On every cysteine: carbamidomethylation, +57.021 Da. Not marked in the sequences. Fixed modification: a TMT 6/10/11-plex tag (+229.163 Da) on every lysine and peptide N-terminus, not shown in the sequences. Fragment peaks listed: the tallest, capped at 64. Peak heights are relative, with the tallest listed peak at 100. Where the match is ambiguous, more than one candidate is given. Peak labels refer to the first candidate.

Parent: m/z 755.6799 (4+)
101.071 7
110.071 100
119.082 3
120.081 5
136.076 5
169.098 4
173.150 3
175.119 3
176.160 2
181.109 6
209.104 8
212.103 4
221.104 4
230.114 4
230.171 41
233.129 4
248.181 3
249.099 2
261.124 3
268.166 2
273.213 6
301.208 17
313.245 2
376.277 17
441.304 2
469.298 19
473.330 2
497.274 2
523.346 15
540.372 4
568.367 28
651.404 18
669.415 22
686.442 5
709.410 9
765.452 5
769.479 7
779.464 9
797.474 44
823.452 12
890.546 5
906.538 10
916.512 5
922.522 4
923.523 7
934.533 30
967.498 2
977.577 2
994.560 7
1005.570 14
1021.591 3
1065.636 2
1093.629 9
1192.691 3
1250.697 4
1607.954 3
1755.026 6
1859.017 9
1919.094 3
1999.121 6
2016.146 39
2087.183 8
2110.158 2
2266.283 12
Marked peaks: 376.277 (y1 +K), 523.346 (y2 +F), 709.410 (y4 +GE), 823.452 (y5 +N), 922.522 (y6 +V), 1021.591 (y7 +V), 1250.697 (y10 +GTA), 1607.954 (y11 +K), 1755.026 (y12 +F), 301.208 (b1 +A), 469.298 (b3 +PA), 568.367 (b4 +V), 669.415 (b5 +T), 797.474 (b6 +Q), 934.533 (b7 +H), 1005.570 (b8 +A), 1999.121 (b15), 651.404 (b5-H2O), 779.464 (b6-H2O), 273.213 (a1), 441.304 (a3), 540.372 (a4), 769.479 (a6), 906.538 (a7), 977.577 (a8), 169.098 (int PA), 181.109 (int HA-CO), 209.104 (int HA), 212.103 (int TQ-H2O), 230.114 (int TQ), 233.129 (int PY-CO), 261.124 (int PY), 268.166 (int PAV), 497.274 (int PAVTQ), 765.452 (int PYFK), 923.523 (int PYFKGT), 101.071 (Q immonium), 110.071 (H immonium), 120.081 (F immonium), 136.076 (Y immonium), 230.171 (tag ion)
Candidate sequences:
  APAVTQHAPYFKGTAVVNGEFK (prob. 99%)
Calculated monoisotopic mass: 3018.6900 Da
Precursor error: +0.2 ppm
Intensity explained: 79%
Bonds covered: 16 of 21
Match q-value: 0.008
Source protein: Thioredoxin-dependent peroxide reductase, mitochondrial (PRDX3, P30048)
Residues: 62-83
Taxon: Homo sapiens
Peptide ends: one end was not made by the enzyme
Residues whose order the peaks leave open: P2-A3, P9-Y10, G13-A15, G19-E20

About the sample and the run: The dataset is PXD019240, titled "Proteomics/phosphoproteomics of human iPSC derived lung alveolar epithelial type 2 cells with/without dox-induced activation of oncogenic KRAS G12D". Species sampled: Homo sapiens. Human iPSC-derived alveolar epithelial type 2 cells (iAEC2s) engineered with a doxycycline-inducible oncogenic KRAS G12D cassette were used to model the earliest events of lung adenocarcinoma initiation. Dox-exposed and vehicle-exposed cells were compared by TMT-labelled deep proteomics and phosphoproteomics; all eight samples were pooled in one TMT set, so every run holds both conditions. Sample details: strain: iPSC line with NKX2-1 GFP and SFTPC tdTomato reporters; material: iPSC-derived alveolar epithelial type 2 cells; genotype: doxycycline-inducible KRAS G12D in AAVS1; extract: whole proteome; tmt mix: doxycycline vs vehicle. Protease for the digest: trypsin. Source instrument: Q Exactive HF-X. Peaks come from MaxQuant's processed lists, in which most multiply charged fragments are given as 1+.